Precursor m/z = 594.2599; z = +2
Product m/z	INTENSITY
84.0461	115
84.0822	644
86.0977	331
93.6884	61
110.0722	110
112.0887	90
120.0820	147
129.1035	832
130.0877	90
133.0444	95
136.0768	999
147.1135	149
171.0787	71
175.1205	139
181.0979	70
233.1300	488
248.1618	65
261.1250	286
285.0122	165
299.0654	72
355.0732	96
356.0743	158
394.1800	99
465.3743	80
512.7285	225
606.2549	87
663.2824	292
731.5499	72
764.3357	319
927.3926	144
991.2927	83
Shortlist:
  YPYTGPDC[Carbamidomethyl]SK [99%]
Modifications: carbamidomethylation on C8
Formula: C52H74N12O18S
Theoretical neutral mass: 1186.4965 Da
Precursor error: +7.4 ppm
Share of listed intensity explained: 71%
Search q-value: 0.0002
Protein match: Factor VII-activating protease (Habp2, Q8K0D2)
Position in protein: 138-147
Organism: Mus musculus
Observed mass: 1186.505 Da
Residues whose order the peaks leave open: P6-D7, C8-S9
Labelled peaks:
| m/z | ion |
|---|---|
| 136.0768 | immonium Y |
| 129.1035 | y(1)-H2O |
| 84.0822 | immonium K-NH3 |
| 233.1300 | a(2) |
| 764.3357 | y(7) |
| 663.2824 | y(6) |
| 261.1250 | b(2) |
| 512.7285 | y(9)^2+ |
| 147.1135 | y(1) |
| 927.3926 | y(8) |
| 394.1800 | y(3) |
| 133.0444 | immonium C(cam) |
| 130.0877 | y(1)-NH3 |
| 606.2549 | y(5) |

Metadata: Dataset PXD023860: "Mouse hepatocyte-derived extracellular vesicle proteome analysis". The sample was prepared from Mus musculus. Conditions of this sample: strain: AML12; material: extracellular vesicles from hepatocyte conditioned medium; genotype: wild type; medium: serum-free medium; time: 48 h conditioning; extract: ultracentrifugation EV pellet. enzyme=trypsin. Measurements were performed with Q Exactive as the instrument.